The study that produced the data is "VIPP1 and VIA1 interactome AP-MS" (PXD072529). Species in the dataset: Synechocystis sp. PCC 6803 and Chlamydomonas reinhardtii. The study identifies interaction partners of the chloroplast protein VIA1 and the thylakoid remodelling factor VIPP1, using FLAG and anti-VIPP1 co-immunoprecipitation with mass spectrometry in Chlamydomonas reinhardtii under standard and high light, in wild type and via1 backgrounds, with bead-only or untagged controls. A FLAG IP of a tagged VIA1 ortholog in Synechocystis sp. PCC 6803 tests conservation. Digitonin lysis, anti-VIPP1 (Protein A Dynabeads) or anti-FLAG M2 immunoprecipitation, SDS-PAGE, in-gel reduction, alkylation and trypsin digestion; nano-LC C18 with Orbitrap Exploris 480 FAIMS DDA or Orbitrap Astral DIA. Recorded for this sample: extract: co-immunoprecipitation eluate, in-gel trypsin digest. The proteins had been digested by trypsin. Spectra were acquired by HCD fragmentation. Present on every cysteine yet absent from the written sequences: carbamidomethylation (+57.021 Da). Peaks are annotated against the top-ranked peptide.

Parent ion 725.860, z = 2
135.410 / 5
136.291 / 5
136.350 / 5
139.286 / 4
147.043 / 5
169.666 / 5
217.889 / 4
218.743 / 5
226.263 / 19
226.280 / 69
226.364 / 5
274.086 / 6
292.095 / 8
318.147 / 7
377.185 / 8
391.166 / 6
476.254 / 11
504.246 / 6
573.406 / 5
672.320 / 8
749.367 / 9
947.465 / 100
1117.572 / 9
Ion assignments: [(749.367, "y7"), (1117.572, "y11"), (391.166, "b4"), (504.246, "b5"), (947.465, "b10"), (476.254, "a5"), (274.086, "int. SM[Oxidation]G-H2O"), (292.095, "int. SM[Oxidation]G"), (318.147, "int. M[Oxidation]GL")]
Shortlist: {"VSM[Oxidation]GLPTTGSVEEK": "90%"}
Mods: oxidation on M3 | Bonds covered: 5 of 13 | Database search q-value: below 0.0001 | Protein: CR057 protein (CHLRE_03g172300v5, Q84X74) | Position in protein: 336-349 | Taxon: Chlamydomonas reinhardtii | Residues the ladder does not order: V1-M3, P6-T7, T8-S10, V11-K14